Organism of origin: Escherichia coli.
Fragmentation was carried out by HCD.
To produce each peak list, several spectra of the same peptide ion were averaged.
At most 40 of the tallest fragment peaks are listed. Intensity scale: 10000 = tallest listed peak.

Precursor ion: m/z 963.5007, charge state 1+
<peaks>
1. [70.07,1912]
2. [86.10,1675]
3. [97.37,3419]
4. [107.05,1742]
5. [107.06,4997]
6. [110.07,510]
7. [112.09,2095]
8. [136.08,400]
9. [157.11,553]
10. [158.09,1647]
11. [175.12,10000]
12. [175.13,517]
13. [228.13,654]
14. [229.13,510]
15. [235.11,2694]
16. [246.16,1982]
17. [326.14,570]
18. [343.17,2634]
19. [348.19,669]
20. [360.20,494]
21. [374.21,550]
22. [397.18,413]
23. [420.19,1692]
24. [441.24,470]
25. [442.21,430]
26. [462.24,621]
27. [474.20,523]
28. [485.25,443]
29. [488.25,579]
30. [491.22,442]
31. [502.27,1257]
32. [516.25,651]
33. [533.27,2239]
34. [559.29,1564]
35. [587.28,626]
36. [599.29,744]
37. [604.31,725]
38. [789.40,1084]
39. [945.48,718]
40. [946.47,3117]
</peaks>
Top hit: YALNAANAR (0.99)
PTMs: none
Calculated mass: 962.4934 Da
Share of listed intensity explained: 57%
Cleavages seen: 7 of 8
Source protein: Malate synthase G (glcB, P37330)
Position in protein: 126-134
Species: Escherichia coli
Order taken from the database: Y1-A2
Matched peaks: immonium L/I 86.10, immonium R-NH3 112.09, immonium Y 136.08, y1-H2O+ 157.11, y1+ 175.12, LN internal 228.13, b2+ 235.11, y2+ 246.16, b3+ 348.19, y3+ 360.20, b4+ 462.24, y5-NH3+ 485.25, y5+ 502.27, b5-NH3+ 516.25, b5+ 533.27, b6-NH3+ 587.28, y6-NH3+ 599.29, b6+ 604.31, b8+ 789.40, prec-H2O+ 945.48, prec-NH3+ 946.47